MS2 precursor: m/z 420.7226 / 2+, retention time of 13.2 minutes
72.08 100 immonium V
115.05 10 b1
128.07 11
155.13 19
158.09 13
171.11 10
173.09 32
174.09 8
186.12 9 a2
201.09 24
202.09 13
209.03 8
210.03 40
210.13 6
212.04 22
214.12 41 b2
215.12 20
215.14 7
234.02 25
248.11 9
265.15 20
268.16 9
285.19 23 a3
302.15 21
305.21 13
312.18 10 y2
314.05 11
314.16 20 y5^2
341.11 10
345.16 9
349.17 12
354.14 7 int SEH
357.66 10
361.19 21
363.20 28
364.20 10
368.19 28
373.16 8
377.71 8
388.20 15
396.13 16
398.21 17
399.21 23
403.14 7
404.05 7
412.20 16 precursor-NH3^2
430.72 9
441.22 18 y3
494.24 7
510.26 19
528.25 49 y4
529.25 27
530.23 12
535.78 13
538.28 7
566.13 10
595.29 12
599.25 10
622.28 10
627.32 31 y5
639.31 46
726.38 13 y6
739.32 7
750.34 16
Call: (carb)-AVVSEHR, high
Mods: carbamylation on the N-terminus
Elemental formula: C34H57N13O12
Mass error: +6.8 ppm
From protein: CBS domain-containing protein CBSX3 (L484_022685, W9R5S5)
Protein positions: 185-191

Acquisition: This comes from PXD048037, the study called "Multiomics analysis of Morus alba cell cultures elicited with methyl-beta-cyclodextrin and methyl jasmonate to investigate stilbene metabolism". Taxon: Morus alba. Sample details: material: suspension culture cells; extract: total protein, phenol extraction, tryptic digest. Proteins were subjected to digestion with trypsin. Instrument and fragmentation method: 6550 iFunnel Q-TOF LC/MS, CID.